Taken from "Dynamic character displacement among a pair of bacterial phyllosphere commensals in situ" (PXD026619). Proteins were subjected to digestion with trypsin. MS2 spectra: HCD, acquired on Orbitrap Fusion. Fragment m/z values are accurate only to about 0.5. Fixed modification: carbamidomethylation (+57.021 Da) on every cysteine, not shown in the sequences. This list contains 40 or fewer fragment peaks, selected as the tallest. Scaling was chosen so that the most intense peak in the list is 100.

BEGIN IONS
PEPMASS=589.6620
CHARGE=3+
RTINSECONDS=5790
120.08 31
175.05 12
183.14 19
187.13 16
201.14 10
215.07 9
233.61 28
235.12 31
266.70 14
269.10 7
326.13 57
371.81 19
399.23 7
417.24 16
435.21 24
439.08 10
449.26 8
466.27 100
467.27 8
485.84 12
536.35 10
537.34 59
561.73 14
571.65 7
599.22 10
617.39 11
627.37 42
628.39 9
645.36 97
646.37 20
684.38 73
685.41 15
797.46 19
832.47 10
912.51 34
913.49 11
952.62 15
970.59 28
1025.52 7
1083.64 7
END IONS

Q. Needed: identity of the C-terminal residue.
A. Arginine (R).

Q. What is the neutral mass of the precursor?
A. M = (m/z − 1.00728) × 3 = 1765.964 Da.

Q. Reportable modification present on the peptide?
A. Negative.

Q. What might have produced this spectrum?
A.
- HPSIPLPIDLFAPGHR [firm]

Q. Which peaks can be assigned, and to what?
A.
y_4+	466.27
b_6+	645.36
y_6+	684.38
y_5+	537.34
b_6-H2O+	627.37
y_8+	912.51
F immonium	120.08
b_2+	235.12
b_9+	970.59
y_4++	233.61
b_4+	435.21
b_6+ iso1	646.37
b_7++	371.81
y_7+	797.46
b_4-H2O+	417.24
b_9-H2O+	952.62
y_6+ iso1	685.41
y_10++	561.73
b_5++	266.70
b_9++	485.84
y_1+	175.05
a_6+	617.39
y_8+ iso1	913.49
b_6-H2O+ iso1	628.39
y_4+ iso1	467.27
y_4-NH3+	449.26
y_7++	399.23
y_5++	269.10
b_10+	1083.64
y_9+	1025.52

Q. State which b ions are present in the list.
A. b2, b4, b5, b6, b7, b9 and b10.

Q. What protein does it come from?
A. Bifunctional protein PutA (N4G62_15155, A0ABU5LTV6, Sphingomonas sanguinis), residues 488 to 503; number of other genes with the same peptide: 2.